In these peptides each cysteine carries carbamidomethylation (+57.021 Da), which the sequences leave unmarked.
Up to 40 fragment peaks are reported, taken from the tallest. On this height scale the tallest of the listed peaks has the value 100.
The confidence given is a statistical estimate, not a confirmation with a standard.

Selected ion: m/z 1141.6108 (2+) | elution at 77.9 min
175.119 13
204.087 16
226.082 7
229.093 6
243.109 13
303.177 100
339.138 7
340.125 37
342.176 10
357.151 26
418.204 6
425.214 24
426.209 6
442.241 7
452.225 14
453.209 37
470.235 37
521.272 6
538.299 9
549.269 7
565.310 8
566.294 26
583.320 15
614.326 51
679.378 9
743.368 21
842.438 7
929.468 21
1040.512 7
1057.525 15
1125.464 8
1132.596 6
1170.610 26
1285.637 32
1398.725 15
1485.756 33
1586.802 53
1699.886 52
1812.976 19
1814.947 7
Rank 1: QNNLIITSIDIQSVEPVDQR
Conf.: 90%
Chemical formula: C97H164N28O35; Calculated monoisotopic mass: 2281.1914 Da; Explained intensity: 89%; Bonds covered: 17 of 19; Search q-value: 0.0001; Observed mass: 2281.207 Da; Stretches of unproven order: Q1-N2, P16-V17
Annotation: 303.18 (y2), 1586.80 (y14), 1699.89 (y15), 614.33 (y5), 340.13 (b3-NH3), 470.24 (b4), 453.21 (b4-NH3), 1485.76 (y13), 1285.64 (y11), 1170.61 (y10), 357.15 (b3), 566.29 (b5-NH3), 743.37 (y6), 929.47 (y8), 1812.98 (y16), 1398.73 (y12), 583.32 (b5), 1057.53 (y9), 452.23 (b4-H2O), 243.11 (b2), 175.12 (y1), 342.18 (internal-NNL), 679.38 (b6-NH3), 565.31 (b5-H2O), 226.08 (b2-NH3), 842.44 (y7), 442.24 (a4), 339.14 (b3-H2O), 229.09 (internal-NN), 418.20 (y3), 1132.60 (p-H2O^2)

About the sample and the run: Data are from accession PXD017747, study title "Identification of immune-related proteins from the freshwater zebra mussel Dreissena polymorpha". Sample from Dreissena polymorpha. Protease: trypsin. Measured on Q Exactive HF.